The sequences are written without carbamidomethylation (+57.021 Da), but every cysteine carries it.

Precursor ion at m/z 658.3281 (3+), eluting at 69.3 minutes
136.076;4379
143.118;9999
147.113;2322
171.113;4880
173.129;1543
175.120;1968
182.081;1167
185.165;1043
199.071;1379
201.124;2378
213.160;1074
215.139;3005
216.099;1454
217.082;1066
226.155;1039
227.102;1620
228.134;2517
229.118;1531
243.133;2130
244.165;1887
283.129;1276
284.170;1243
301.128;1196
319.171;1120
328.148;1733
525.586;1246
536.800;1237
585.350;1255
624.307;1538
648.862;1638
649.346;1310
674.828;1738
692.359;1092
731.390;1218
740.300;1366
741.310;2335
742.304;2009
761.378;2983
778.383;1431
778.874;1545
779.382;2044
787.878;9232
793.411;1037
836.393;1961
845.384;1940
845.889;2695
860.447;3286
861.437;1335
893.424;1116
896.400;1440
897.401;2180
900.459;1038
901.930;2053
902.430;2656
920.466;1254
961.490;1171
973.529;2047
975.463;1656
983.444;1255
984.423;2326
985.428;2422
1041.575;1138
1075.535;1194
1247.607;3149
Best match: GLLDPETPKEDSPFYHK
Match probability: 0.99
Elemental formula: C90H133N21O29 | Calculated mass: 1971.9578 Da | Mass error: +2.4 ppm | Explained intensity: 44% | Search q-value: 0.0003 | Order taken from the database: G1-L2, P5-E6, P8-E10, S12-Y15
Peak labels: 136.076 immonium Y | 143.118 a2 | 147.113 y1 | 171.113 b2 | 284.170 y2 | 328.148 internal PET | 624.307 y10++ | 674.828 y11++ | 778.383 y6 | 778.874 y13-H2O++ | 779.382 y13-H2O++ M+1 | 787.878 y13++ | 836.393 b15-H2O++ | 845.384 y14++ | 845.889 y14++ M+1 | 893.424 y7 | 901.930 y15++ | 902.430 y15++ M+1 | 1247.607 y10

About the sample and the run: Proteolytic enzyme: trypsin.